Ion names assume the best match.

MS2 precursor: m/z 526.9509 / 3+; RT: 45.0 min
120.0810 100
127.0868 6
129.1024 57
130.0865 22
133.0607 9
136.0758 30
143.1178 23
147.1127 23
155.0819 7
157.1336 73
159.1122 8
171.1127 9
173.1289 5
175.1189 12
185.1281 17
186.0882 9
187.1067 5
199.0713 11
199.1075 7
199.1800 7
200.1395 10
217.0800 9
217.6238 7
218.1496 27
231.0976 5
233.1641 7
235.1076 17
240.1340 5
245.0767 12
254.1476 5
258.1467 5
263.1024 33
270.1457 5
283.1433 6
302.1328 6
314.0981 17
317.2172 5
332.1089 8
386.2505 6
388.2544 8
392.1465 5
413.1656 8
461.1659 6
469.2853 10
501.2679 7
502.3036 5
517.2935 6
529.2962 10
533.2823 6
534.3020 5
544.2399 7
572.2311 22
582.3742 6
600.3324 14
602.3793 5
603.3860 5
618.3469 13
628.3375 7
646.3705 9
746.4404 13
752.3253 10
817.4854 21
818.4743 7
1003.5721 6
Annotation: 120.08 is Imm-F; 129.10 is y1-H2O; 130.09 is y1-NH3; 143.12 is internal VA-CO; 147.11 is y1; 157.13 is a2; 159.11 is y3++; 171.11 is internal VA; 185.13 is b2; 187.11 is internal SV; 199.07 is internal ES-H2O; 200.14 is y2-H2O; 217.08 is internal ES; 218.15 is y2; 231.10 is internal TE; 235.11 is internal FD-CO; 240.13 is internal SVA-H2O; 245.08 is internal DE; 258.15 is internal SVA; 263.10 is internal FD; 302.13 is internal TEA; 314.10 is internal DES-H2O; 317.22 is y3; 332.11 is internal DES; 388.25 is y4; 392.15 is internal FDE; 517.29 is y5; 600.33 is y6-H2O; 618.35 is y6; 746.44 is y7; 817.49 is y8; 1003.57 is y10
Top candidate: ALFDESVAKTEAVAK
Est. probability: 99%
Molecular formula: C70H115N17O24; Mass error: +0.5 ppm; Explained intensity: 69%; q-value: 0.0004; From protein: Probable glucan endo-1,3-beta-glucosidase eglC (eglC, A1DJ47); Neutral mass: 1577.831 Da; Residues the ladder does not order: A1-L2, F3-E5, S6-V7

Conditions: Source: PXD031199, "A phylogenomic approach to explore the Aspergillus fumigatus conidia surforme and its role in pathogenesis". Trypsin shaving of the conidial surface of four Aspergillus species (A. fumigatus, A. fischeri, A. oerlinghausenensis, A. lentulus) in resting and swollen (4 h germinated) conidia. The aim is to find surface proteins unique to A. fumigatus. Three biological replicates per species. Conditions of this sample: material: conidial surface peptides (trypsin shaving); medium: potato dextrose agar. enzyme=trypsin. What were the spectra measured on? Q Exactive HF.